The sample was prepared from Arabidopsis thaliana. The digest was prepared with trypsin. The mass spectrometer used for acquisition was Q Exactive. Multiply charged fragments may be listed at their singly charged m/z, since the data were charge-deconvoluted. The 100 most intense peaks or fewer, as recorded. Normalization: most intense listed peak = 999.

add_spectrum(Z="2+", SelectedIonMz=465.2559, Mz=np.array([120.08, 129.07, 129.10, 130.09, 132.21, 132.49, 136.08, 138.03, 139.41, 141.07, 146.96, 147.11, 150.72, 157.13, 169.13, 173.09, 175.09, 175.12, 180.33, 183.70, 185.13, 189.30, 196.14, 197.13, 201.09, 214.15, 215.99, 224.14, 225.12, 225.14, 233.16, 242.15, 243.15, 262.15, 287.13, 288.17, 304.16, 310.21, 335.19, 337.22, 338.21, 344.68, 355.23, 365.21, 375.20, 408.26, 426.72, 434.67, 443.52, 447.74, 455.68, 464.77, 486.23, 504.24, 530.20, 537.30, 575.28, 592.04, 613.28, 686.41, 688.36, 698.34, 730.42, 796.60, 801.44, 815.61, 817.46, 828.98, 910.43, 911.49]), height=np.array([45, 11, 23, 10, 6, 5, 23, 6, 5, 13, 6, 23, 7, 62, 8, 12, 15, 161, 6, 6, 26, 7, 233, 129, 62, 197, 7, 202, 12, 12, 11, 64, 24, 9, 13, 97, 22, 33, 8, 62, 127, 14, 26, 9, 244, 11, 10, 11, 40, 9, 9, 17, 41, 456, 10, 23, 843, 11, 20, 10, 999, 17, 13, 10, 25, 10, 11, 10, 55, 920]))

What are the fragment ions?
y1 +R = 175.12, y2 +E = 304.16, y3 +A = 375.20, y4 +E = 504.24, y5 +A = 575.28, y6 +L = 688.36, y6++ = 344.68, y7 +L = 801.44, b2 +QL = 242.15, b3 +L = 355.23, y2-NH3 = 287.13, y4-H2O = 486.23, b2-H2O = 224.14, b2-NH3 = 225.12, b3-H2O = 337.22, b3-NH3 = 338.21, b4-H2O = 408.26, b5-H2O = 537.30, a2 = 214.15, int LA-CO = 157.13, int AE-CO = 173.09, int LA = 185.13, int AE = 201.09, b2-H2O isotope = 225.14

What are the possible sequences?
QLLAEAER - 99%

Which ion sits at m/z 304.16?
At m/z 304.16: y2, corresponding to the last 2 residues (ER), charge 1+.

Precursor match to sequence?
Theoretical m/z 465.2562; mass error -0.6 ppm.